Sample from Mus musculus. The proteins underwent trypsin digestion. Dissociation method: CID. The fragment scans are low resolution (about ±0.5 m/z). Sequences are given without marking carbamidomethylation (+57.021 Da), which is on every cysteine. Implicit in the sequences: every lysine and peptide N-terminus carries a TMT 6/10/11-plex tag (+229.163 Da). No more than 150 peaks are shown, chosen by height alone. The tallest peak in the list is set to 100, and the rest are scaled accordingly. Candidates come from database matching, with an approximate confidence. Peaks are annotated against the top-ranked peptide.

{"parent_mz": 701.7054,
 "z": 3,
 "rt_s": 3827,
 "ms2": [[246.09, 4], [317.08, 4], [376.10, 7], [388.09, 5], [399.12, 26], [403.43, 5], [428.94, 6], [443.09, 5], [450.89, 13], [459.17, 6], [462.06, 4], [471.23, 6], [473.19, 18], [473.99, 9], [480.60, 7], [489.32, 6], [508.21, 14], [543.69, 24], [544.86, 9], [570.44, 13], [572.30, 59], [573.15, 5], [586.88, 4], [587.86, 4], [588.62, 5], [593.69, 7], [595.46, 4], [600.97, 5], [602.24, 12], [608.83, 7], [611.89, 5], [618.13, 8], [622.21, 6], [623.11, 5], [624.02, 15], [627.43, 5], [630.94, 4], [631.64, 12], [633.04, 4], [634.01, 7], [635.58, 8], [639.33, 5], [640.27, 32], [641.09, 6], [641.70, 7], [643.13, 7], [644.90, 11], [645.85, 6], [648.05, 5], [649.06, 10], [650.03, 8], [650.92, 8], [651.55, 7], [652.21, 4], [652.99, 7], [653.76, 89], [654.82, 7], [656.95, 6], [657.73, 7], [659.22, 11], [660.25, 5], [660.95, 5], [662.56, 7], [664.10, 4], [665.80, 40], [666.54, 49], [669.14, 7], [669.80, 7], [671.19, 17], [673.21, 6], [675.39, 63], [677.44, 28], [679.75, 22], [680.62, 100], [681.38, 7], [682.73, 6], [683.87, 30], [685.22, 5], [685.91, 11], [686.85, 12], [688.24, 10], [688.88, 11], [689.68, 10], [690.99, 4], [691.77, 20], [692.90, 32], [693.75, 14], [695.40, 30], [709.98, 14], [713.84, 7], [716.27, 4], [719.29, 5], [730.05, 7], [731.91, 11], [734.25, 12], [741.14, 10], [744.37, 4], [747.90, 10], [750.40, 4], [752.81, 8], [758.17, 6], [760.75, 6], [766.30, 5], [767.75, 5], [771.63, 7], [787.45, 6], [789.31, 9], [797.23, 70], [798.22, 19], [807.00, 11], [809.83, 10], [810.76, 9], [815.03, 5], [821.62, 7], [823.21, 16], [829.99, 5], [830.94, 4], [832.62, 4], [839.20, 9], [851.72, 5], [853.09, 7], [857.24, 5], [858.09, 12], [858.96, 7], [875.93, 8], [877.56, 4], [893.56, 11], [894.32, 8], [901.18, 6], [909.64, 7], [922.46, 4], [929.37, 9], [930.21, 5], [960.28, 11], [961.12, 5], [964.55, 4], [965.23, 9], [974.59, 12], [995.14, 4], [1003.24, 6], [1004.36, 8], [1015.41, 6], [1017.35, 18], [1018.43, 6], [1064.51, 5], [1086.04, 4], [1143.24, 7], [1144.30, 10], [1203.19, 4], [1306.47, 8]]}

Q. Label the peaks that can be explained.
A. 246.09 y2 +AR, 317.08 y3 +A, 388.09 y4 +A, 459.17 y5 +A, 797.23 y8 +PQL, 399.12 y8++, 960.28 y9 +Y, 1017.35 y10 +G, 659.22 y13++ +LDA, 473.19 b3 +VGS, 673.21 b5 +EA, 1015.41 b9, 543.69 b10++ +A, 1306.47 b12 +GY, 653.76 b12++, 823.21 b15++ +PQL, 929.37 b18++ +AAA, 965.23 b19++ +A, 644.90 b12-H2O++, 572.30 y6 or b11++, 602.24 b4 or y12++, 798.22 y8 13C, 961.12 y9 13C, 1018.43 y10 13C

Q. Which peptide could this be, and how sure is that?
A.
1. VGSEAGGLDAGYPQLAAAAR	0.99

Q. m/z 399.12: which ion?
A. The m/z 399.12 peak is y8++, meaning the last 8 residues (PQLAAAAR), charge 2+.

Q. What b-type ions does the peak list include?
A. b3, b5, b9, b10, b12, b15, b18 and b19.

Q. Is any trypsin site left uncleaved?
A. The peptide contains none.

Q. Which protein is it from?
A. Peptide chain release factor 1-like, mitochondrial (Mtrf1l, Q8BJU9), residues 43 to 62.